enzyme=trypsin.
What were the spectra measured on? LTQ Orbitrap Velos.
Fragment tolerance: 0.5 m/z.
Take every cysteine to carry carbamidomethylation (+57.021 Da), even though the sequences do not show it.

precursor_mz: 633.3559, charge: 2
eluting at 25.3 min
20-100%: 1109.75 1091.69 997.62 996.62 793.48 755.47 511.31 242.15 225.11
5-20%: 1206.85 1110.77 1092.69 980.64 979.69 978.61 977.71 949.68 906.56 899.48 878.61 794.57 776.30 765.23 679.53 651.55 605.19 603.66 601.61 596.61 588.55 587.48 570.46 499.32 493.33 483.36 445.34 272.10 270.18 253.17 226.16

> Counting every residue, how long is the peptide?
12 residues in total.

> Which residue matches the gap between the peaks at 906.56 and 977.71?
They sit 71.15 apart, and that matches alanine (A) (residue mass 71.04).

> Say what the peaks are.
587.48 y5, 755.47 y7 +PA, 899.48 y9 +GS, 996.62 y10 +P, 1109.75 y11 +I, 270.18 b2 +RI, 511.31 b5 +PGS, 679.53 b7 +PA, 793.48 b8 +N, 906.56 b9 +L, 977.71 b10 +A, 1091.69 b11 +N, 570.46 y5-NH3, 253.17 b2-NH3, 493.33 b5-H2O, 242.15 a2, 483.36 a5, 651.55 a7, 878.61 a9, 949.68 a10, 794.57 b8 M+1, 978.61 b10 M+1, 997.62 y10 M+1, 1110.77 y11 M+1

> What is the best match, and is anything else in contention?
RIPGSPANLANR, probability 0.99

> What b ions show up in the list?
b2, b5, b7, b8, b9, b10 and b11.

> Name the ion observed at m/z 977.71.
The ion b10 gives the peak at m/z 977.71; it corresponds to the first 10 residues (RIPGSPANLA), charge 1+.

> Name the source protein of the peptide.
Heparan sulfate proteoglycan 2 (HSPG2, A0AC11C1J8), residues 3741 to 3752; it is shared, with other genes numbering 1.